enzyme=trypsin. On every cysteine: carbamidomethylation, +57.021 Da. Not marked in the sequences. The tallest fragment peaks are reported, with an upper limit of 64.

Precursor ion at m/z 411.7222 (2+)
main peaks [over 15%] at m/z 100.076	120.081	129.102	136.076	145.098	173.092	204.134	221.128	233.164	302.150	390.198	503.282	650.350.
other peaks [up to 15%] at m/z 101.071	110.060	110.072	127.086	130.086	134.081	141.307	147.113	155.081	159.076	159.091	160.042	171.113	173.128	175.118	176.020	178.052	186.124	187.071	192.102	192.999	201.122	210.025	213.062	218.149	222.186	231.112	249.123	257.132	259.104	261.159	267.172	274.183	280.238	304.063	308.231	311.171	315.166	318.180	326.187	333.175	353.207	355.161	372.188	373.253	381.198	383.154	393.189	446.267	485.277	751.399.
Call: ATFLGEGK
Est. probability: 99%
Alternatives: none close
PTMs: none
Formula: C37H59N9O12
Error: +1.9 ppm
Explained intensity: 72%
Bond coverage: 7 of 7
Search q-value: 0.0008
Labelled peaks: 120.081 immonium F; 390.198 y(4); 503.282 y(5); 204.134 y(2); 650.350 y(6); 145.098 a(2); 129.102 y(1)-H2O; 233.164 internal FL-CO; 173.092 b(2); 221.128 internal TF-CO; 302.150 b(3)-H2O; 147.113 y(1); 315.166 y(3)-H2O; 186.124 y(2)-H2O; 231.112 internal TF-H2O; 261.159 internal FL; 333.175 y(3); 249.123 internal TF; 155.081 b(2)-H2O; 130.086 y(1)-NH3; 318.180 internal FLG; 372.188 y(4)-H2O; 187.071 internal GE; 171.113 internal LG; 751.399 y(7); 485.277 y(5)-H2O; 159.076 internal GE-CO